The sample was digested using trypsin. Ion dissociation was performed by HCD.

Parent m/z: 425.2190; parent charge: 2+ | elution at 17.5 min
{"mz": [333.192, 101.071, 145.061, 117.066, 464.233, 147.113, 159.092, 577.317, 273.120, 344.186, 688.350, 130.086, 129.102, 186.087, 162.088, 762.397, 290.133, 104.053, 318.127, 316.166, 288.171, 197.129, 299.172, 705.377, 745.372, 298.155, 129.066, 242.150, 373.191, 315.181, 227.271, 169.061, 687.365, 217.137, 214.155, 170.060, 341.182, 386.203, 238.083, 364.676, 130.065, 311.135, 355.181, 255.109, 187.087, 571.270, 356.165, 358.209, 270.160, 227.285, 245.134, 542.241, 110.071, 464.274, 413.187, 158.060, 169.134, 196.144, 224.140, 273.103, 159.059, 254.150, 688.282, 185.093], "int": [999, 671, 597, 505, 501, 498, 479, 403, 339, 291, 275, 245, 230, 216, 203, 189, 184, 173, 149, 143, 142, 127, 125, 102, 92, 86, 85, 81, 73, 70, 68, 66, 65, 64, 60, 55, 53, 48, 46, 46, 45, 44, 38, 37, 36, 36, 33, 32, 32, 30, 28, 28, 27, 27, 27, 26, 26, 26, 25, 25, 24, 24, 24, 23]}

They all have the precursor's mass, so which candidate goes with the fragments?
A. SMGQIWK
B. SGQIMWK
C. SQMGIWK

Answer: B
The b and y ions that match come to 3 for A, 9 for B and 3 for C.

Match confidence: 0.99
Peak labels:
m/z 101.071: Imm-Q
m/z 104.053: Imm-M
m/z 117.066: a2
m/z 129.102: y1-H2O
m/z 130.086: y1-NH3
m/z 145.061: b2
m/z 147.113: y1
m/z 159.092: Imm-W
m/z 186.087: internal GQ
m/z 214.155: internal QI-CO
m/z 217.137: internal IM-CO
m/z 242.150: internal QI
m/z 245.134: internal IM
m/z 255.109: b3-H2O
m/z 273.120: b3
m/z 290.133: internal MW-CO
m/z 299.172: internal GQI
m/z 315.181: y2-H2O
m/z 316.166: y2-NH3
m/z 318.127: internal MW
m/z 333.192: y2
m/z 358.209: a4
m/z 373.191: y6-NH3^2
m/z 386.203: b4
m/z 464.233: y3
m/z 577.317: y4
m/z 688.350: y5-NH3
m/z 705.377: y5
m/z 745.372: y6-NH3
m/z 762.397: y6